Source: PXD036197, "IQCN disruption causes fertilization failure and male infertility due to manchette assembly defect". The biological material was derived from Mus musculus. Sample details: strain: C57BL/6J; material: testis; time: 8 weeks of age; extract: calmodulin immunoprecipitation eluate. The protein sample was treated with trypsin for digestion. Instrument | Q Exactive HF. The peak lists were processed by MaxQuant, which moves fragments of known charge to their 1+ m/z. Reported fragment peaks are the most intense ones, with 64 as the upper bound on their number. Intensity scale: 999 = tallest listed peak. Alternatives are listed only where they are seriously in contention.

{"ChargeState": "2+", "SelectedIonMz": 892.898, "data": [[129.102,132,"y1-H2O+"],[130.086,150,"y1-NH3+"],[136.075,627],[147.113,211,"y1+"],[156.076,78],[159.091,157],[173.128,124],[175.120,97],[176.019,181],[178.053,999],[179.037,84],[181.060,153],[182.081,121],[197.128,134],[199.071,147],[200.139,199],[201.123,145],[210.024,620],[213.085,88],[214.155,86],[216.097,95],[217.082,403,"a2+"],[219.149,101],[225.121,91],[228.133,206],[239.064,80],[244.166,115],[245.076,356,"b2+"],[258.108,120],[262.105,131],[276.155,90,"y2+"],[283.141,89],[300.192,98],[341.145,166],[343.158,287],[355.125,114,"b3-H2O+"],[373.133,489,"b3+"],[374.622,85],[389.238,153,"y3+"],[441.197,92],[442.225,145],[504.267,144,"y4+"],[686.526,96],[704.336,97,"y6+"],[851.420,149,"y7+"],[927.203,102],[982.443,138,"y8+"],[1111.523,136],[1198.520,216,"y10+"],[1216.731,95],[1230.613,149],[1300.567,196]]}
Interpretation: DEQLTSEMFEADLEK (0.99)
Theoretical neutral mass: 1783.7822 Da | Explained intensity: 30% | Bonds covered: 10 of 14 | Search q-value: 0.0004 | Species: Mus musculus | Neutral mass: 1783.781 Da